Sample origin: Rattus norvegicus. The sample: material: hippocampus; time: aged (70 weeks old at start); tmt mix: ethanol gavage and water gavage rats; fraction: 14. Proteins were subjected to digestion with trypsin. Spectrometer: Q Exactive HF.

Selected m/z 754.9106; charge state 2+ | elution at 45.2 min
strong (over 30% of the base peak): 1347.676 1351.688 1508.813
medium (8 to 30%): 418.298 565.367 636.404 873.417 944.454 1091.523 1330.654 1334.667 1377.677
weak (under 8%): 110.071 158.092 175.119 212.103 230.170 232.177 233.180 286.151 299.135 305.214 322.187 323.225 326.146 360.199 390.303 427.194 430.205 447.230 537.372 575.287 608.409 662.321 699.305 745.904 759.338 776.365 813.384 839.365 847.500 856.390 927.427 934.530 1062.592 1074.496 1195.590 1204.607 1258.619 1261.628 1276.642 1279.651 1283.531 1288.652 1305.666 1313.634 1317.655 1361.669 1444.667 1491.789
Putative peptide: [+304.2071]-LFAPNSQSGQR
Match confidence: confident, 99%
Modified residues: a TMTpro tag on the N-terminus; Molecular formula: C59[13C]7H106N18[15N]2O20; Mass error: -0.1 ppm; Source protein: Inositol polyphosphate 5-phosphatase OCRL (Ocrl, D3ZGS3); Precursor neutral mass: 1507.807 Da; Order taken from the database: G9-Q10
Fragment annotation: 158.092 y(1)-NH3, 175.119 y(1), 286.151 y(2)-NH3, 299.135 internal PNS, 305.214 whole tag, 360.199 y(3), 390.303 a(1), 418.298 b(1), 427.194 internal PNSQ, 430.205 y(4)-NH3, 447.230 y(4), 537.372 a(2), 565.367 b(2), 575.287 y(5), 608.409 a(3), 636.404 b(3), 662.321 y(6), 745.904 precursor-H2O(2+), 759.338 y(7)-NH3, 776.365 y(7), 847.500 b(5), 856.390 y(8)-NH3, 873.417 y(8), 927.427 y(9)-NH3, 934.530 b(6), 944.454 y(9), 1062.592 b(7), 1074.496 y(10)-NH3, 1091.523 y(10), 1508.813 precursor